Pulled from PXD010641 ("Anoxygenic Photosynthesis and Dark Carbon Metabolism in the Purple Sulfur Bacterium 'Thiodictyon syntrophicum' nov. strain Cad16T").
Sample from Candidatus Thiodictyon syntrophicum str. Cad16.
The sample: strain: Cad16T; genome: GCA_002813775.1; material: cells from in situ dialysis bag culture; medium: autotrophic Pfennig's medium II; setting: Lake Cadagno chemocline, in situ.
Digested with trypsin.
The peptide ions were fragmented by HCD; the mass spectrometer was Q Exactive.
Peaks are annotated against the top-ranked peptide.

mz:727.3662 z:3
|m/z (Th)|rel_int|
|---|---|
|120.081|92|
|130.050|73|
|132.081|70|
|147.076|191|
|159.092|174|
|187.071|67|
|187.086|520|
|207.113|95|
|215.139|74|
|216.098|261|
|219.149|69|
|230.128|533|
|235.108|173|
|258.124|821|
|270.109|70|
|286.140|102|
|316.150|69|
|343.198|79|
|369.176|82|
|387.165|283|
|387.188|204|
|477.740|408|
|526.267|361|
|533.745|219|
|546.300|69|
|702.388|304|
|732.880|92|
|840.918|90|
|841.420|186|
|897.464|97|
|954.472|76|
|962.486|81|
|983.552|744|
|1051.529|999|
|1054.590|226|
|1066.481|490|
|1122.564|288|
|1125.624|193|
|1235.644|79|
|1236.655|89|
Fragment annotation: y5 (546.300) | y7 (702.388) | y9 (954.472) | y9 2+ (477.740) | y10 (1051.529) | y10 2+ (526.267) | y11 (1122.564) | y12 (1235.644) | y15 2+ (732.880) | y17 2+ (840.918) | y18 2+ (897.464) | b2 (258.124) | b3 (387.165) | a2 (230.128) | DA internal (187.071) | LT internal (215.139) | ASAI internal (343.198) | immonium W (159.092) | y12 M+1 (1236.655)
Call: AWELTDASAIAPHDGVGSNLR
Estimated confidence: confident, 99%
Not ruled out: none close
Modifications: none; Elemental formula: C94H146N28O32; Backbone bonds with an ion: 10 of 20; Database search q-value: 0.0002; Protein match: NADH-quinone oxidoreductase (THSYN_24445, A0A2K8UDW8); Species: Candidatus Thiodictyon; Observed mass: 2179.077 Da; Order not fixed by the main ion series: A1-W2, T5-D6, A7-A9, H13-D14, G15-V16, G17-R21
Probable second peptide in the scan: SGALAAPIQIVEER, charge 2, m/z 727.41; its peaks: b3 (216.098) | y8 (983.552) | y9 (1054.590) | y10 (1125.624)